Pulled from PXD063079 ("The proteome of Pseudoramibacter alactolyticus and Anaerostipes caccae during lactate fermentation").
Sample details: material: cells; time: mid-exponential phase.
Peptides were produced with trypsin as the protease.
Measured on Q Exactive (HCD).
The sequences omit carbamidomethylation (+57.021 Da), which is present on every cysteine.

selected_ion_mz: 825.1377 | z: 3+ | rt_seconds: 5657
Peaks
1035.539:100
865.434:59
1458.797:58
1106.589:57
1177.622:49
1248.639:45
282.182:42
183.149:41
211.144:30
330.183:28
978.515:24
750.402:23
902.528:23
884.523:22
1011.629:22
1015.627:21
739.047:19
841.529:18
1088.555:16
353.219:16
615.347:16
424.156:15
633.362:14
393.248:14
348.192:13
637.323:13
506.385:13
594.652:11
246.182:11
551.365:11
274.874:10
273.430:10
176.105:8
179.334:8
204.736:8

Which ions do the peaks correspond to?
  246.182 y2 +VK
  393.248 y3 +F
  637.323 y5 +DE
  750.402 y6 +I
  865.434 y7 +D
  978.515 y8 +I
  1035.539 y9 +G
  1106.589 y10 +A
  1177.622 y11 +A
  1248.639 y12 +A
  1458.797 y14 +PI
  348.192 b3 +FTV
  633.362 b6 +LTA
  902.528 b9 +VGL
  1015.627 b10 +L
  1088.555 y10-H2O
  330.183 b3-H2O
  615.347 b6-H2O
  884.523 b9-H2O
  183.149 internal LP-CO
  211.144 internal LP
  282.182 internal PIA
  353.219 internal PIAA

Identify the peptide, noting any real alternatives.
  FTVLTAVGLLPIAAAGIDIDEFVK (99%)

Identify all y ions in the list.
y2, y3, y5, y6, y7, y8, y9, y10, y11, y12 and y14.

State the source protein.
Glucose-6-phosphate isomerase (pgi, B0MH85, Anaerostipes caccae), residues 208 to 231.

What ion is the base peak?
The peak at m/z 1035.539 is y9: the last 9 residues (GIDIDEFVK), charge 1+.